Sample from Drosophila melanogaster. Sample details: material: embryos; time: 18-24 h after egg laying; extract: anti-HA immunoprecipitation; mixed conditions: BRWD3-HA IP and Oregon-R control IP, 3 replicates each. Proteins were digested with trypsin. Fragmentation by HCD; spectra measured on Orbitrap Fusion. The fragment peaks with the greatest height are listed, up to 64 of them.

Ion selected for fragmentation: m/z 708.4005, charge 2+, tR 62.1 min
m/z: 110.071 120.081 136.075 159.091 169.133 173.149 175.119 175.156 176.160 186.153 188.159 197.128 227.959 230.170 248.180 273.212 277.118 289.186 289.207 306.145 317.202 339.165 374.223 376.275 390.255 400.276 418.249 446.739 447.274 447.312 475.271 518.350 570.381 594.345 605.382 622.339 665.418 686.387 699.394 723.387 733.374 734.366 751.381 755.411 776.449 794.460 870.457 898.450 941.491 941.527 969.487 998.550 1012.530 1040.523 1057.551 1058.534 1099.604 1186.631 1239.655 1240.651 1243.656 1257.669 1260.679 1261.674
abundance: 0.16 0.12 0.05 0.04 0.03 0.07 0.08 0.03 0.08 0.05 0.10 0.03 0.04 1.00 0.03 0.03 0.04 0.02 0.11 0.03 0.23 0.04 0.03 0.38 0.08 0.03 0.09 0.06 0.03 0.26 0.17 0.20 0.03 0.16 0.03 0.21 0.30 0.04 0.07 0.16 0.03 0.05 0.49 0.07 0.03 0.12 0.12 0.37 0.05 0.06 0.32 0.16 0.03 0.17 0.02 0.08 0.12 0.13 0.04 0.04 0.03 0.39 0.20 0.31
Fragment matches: imm. F = 120.081, intact tag = 230.170, internal FE = 277.118, a1 = 289.207, internal TGF = 306.145, b1 = 317.202, y1 = 376.275, a2 = 390.255, b2 = 418.249, a3 = 447.274, y2 = 447.312, b3 = 475.271, y3 = 518.350, a4 = 594.345, b4 = 622.339, y4 = 665.418, p-H2O++ = 699.394, a5 = 723.387, b5-H2O = 733.374, b5 = 751.381, y5-H2O = 776.449, y5 = 794.460, a6 = 870.457, b6 = 898.450, a7 = 941.491, y6 = 941.527, b7 = 969.487, y7 = 998.550, a8 = 1012.530, b8 = 1040.523, y8 = 1099.604
Proposed sequence: [+229.1629]-STGFEFAAK[+229.1629] (confidence 0.99)
PTMs: a TMT 6/10/11-plex tag on the N-terminus and a TMT 6/10/11-plex tag on K9
Chemical formula: C60[13C]8H104N12[15N]2O18
Theoretical neutral mass: 1414.7862 Da
Mass error: +0.2 ppm
Cleavages seen: 8 of 8
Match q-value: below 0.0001
Measured neutral mass: 1414.786 Da
Stretches of unproven order: none